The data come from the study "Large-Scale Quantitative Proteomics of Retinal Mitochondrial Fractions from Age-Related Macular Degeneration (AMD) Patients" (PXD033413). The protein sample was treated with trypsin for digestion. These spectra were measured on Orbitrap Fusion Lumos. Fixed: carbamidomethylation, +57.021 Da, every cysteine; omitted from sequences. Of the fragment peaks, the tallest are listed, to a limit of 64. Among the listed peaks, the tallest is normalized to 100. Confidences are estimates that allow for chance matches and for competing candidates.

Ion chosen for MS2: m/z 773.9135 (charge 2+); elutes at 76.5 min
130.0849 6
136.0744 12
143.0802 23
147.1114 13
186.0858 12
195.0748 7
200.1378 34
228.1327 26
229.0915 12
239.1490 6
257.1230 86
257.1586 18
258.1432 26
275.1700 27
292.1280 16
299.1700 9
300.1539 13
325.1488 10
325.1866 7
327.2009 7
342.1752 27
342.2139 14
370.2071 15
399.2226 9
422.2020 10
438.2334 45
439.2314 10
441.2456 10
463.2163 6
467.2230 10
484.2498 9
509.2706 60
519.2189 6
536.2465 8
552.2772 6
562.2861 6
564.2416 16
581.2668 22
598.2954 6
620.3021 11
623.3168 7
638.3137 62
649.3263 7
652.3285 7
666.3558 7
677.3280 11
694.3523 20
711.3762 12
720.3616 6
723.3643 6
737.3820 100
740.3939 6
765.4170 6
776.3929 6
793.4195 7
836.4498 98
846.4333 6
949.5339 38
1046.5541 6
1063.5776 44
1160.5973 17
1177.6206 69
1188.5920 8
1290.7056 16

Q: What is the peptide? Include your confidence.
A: AANLNNLVVEAYQK
Confidence in the match: firm

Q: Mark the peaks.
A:
147.1114	y1
275.1700	y2
438.2334	y3
509.2706	y4
638.3137	y5
737.3820	y6
836.4498	y7
949.5339	y8
1063.5776	y9
1177.6206	y10
1290.7056	y11
143.0802	b2
257.1230	b3
370.2071	b4
484.2498	b5
598.2954	b6
711.3762	b7
130.0849	y1-17
257.1586	y2-18
258.1432	y2-17
620.3021	y5-18
720.3616	y6-17
1046.5541	y9-17
1160.5973	y10-17
467.2230	b5-17
581.2668	b6-17
694.3523	b7-17
793.4195	b8-17
342.2139	a4
186.0858	internal AN
200.1378	internal NL-28
228.1327	internal NL
229.0915	internal NN
292.1280	internal YQ
299.1700	internal ANL
300.1539	internal VEA
327.2009	internal NLV
342.1752	internal NLN
399.2226	internal VVEA
441.2456	internal NNLV
463.2163	internal VEAY
136.0744	Imm-Y